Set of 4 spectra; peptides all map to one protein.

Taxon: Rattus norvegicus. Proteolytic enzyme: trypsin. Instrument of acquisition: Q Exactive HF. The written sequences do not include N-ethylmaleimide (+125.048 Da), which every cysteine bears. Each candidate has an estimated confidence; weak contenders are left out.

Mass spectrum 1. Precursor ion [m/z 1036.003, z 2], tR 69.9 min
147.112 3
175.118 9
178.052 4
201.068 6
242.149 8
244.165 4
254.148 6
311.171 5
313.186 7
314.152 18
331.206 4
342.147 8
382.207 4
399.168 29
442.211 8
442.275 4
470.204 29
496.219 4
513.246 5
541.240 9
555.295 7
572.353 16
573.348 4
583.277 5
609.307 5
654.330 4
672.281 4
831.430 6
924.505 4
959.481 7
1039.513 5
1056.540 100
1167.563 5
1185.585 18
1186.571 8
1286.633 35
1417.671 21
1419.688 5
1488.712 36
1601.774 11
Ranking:
1. CIGAIAMTEPGAGSDLQGVR	0.99
Labelled peaks:
147.112 3 ?
175.118 9 y1
178.052 4 ?
201.068 6 a1
242.149 8 internal LQ
244.165 4 ?
254.148 6 ?
311.171 5 ?
313.186 7 internal GAIA
314.152 18 a2
331.206 4 y3
342.147 8 b2
382.207 4 ?
399.168 29 b3
442.211 8 a4
442.275 4 ?
470.204 29 b4
496.219 4 ?
513.246 5 ?
541.240 9 ?
555.295 7 ?
572.353 16 y5
573.348 4 ?
583.277 5 ?
609.307 5 ?
654.330 4 b6
672.281 4 ?
831.430 6 y8
924.505 4 ?
959.481 7 y10
1039.513 5 y11-NH3
1056.540 100 y11
1167.563 5 y12-H2O
1185.585 18 y12
1186.571 8 ?
1286.633 35 y13
1417.671 21 y14
1419.688 5 ?
1488.712 36 y15
1601.774 11 y16

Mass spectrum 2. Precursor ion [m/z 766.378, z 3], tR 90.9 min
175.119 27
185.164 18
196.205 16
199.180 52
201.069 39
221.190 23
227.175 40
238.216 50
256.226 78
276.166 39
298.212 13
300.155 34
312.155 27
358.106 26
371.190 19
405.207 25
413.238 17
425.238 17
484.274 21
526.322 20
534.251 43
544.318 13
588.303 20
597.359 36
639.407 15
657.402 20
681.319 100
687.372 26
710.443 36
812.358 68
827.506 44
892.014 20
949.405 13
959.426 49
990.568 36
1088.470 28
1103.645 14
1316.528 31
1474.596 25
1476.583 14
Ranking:
1. LLIADLAISACEFMFEETR	0.99
Labelled peaks:
175.119 27 y1
185.164 18 ?
196.205 16 ?
199.180 52 a2
201.069 39 ?
221.190 23 ?
227.175 40 b2
238.216 50 ?
256.226 78 ?
276.166 39 y2
298.212 13 internal LIA
300.155 34 internal IAD
312.155 27 ?
358.106 26 internal CE
371.190 19 internal ADLA
405.207 25 y3
413.238 17 internal LIAD
425.238 17 ?
484.274 21 ?
526.322 20 b5
534.251 43 y4
544.318 13 ?
588.303 20 ?
597.359 36 ?
639.407 15 b6
657.402 20 ?
681.319 100 y5
687.372 26 ?
710.443 36 b7
812.358 68 y6
827.506 44 ?
892.014 20 ?
949.405 13 ?
959.426 49 y7
990.568 36 ?
1088.470 28 y8
1103.645 14 ?
1316.528 31 y9
1474.596 25 y11
1476.583 14 ?

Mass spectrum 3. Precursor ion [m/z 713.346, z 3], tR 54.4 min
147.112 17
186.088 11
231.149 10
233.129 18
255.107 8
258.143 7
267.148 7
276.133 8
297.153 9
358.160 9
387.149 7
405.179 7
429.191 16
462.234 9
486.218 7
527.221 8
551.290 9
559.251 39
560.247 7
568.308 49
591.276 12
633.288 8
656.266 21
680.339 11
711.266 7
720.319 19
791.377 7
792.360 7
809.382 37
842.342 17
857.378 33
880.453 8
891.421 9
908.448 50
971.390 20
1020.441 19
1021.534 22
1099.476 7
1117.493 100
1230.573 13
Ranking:
1. KFFQEEVIPYHEEWEK	0.99
Labelled peaks:
147.112 17 y1
186.088 11 ?
231.149 10 ?
233.129 18 ?
255.107 8 ?
258.143 7 y2-H2O
267.148 7 b4-H2O++
276.133 8 internal FQ
297.153 9 ?
358.160 9 internal EEV
387.149 7 internal QEE
405.179 7 internal FQE
429.191 16 y6++
462.234 9 y3
486.218 7 internal QEEV
527.221 8 internal PYHE
551.290 9 ?
559.251 39 y8++
560.247 7 ?
568.308 49 ?
591.276 12 y4
633.288 8 ?
656.266 21 internal PYHEE
680.339 11 b5
711.266 7 ?
720.319 19 y5
791.377 7 b6-H2O
792.360 7 b6-NH3
809.382 37 b6
842.342 17 internal PYHEEW
857.378 33 y6
880.453 8 a7
891.421 9 b7-NH3
908.448 50 b7
971.390 20 ?
1020.441 19 y7
1021.534 22 b8
1099.476 7 y8-H2O
1117.493 100 y8
1230.573 13 y9

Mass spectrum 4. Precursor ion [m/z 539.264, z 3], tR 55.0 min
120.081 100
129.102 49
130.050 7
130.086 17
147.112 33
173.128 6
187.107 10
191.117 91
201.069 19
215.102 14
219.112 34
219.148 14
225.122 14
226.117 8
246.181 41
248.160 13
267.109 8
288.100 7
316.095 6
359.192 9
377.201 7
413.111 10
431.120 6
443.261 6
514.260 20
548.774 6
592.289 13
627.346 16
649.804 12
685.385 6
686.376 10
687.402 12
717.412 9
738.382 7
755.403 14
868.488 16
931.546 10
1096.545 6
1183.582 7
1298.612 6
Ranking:
1. AFVDSCLQLHETK	0.99
Labelled peaks:
120.081 100 immonium F
129.102 49 y1-H2O
130.050 7 ?
130.086 17 y1-NH3
147.112 33 y1
173.128 6 ?
187.107 10 internal VD-CO
191.117 91 a2
201.069 19 ?
215.102 14 internal VD
219.112 34 b2
219.148 14 ?
225.122 14 ?
226.117 8 ?
246.181 41 ?
248.160 13 y2
267.109 8 internal HE
288.100 7 internal SC-CO
316.095 6 internal SC
359.192 9 y3-H2O
377.201 7 y3
413.111 10 internal DSC-H2O
431.120 6 internal DSC
443.261 6 ?
514.260 20 y4
548.774 6 y8++
592.289 13 y9++
627.346 16 y5
649.804 12 y10++
685.385 6 ?
686.376 10 ?
687.402 12 ?
717.412 9 ?
738.382 7 y6-NH3
755.403 14 y6
868.488 16 y7
931.546 10 ?
1096.545 6 y8
1183.582 7 y9
1298.612 6 y10

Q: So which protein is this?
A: Long-chain specific acyl-CoA dehydrogenase, mitochondrial (Acadl, P15650).

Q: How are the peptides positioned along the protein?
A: KFFQEEVIPYHEEWEK (66-81), CIGAIAMTEPGAGSDLQGVR (166-185), LLIADLAISACEFMFEETR (293-311), AFVDSCLQLHETK (346-358).

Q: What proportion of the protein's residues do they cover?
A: 68 of 430 residues, which is 16%.